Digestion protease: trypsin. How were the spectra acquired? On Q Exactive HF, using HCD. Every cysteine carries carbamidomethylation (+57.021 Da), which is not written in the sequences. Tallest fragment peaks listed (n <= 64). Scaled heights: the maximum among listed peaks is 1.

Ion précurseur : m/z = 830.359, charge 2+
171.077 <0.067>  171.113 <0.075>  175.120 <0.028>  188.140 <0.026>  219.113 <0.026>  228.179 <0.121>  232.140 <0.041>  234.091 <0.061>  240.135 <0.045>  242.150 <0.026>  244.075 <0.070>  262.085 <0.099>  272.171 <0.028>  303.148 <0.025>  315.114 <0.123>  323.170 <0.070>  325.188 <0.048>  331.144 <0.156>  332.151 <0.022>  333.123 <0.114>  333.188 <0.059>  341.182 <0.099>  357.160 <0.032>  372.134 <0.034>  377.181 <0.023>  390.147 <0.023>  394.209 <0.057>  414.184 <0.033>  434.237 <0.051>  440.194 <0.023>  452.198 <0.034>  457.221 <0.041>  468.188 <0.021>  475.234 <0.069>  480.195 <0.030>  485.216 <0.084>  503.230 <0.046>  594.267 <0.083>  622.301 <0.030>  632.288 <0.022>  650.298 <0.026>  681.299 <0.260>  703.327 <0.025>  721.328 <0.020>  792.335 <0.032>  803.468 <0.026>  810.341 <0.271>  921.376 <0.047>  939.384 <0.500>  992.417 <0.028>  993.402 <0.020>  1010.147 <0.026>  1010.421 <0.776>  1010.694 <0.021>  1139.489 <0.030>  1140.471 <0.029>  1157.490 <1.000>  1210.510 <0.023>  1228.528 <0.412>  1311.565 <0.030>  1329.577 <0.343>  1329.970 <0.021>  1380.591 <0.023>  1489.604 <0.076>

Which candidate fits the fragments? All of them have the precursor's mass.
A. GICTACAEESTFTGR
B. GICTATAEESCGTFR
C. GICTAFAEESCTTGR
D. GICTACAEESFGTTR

GICTAFAEESCTTGR, listed as C.

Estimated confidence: 99%
Annotation: 171.113 (b2), 175.120 (y1), 219.113 (internal AF), 232.140 (y2), 234.091 (internal CT-CO), 244.075 (internal CT-H2O), 262.085 (internal CT), 303.148 (a3), 315.114 (internal CTA-H2O), 331.144 (b3), 333.123 (internal CTA), 333.188 (y3), 414.184 (b4-H2O), 434.237 (y4), 475.234 (a5), 480.195 (internal CTAF), 485.216 (b5-H2O), 503.230 (b5), 594.267 (y5), 622.301 (a6), 632.288 (b6-H2O), 650.298 (b6), 681.299 (y6), 703.327 (b7-H2O), 721.328 (b7), 792.335 (y7-H2O), 810.341 (y7), 921.376 (y8-H2O), 939.384 (y8), 992.417 (y9-H2O), 993.402 (y9-NH3), 1010.421 (y9), 1139.489 (y10-H2O), 1140.471 (y10-NH3), 1157.490 (y10), 1210.510 (y11-H2O), 1228.528 (y11), 1311.565 (y12-H2O), 1329.577 (y12), 1489.604 (y13)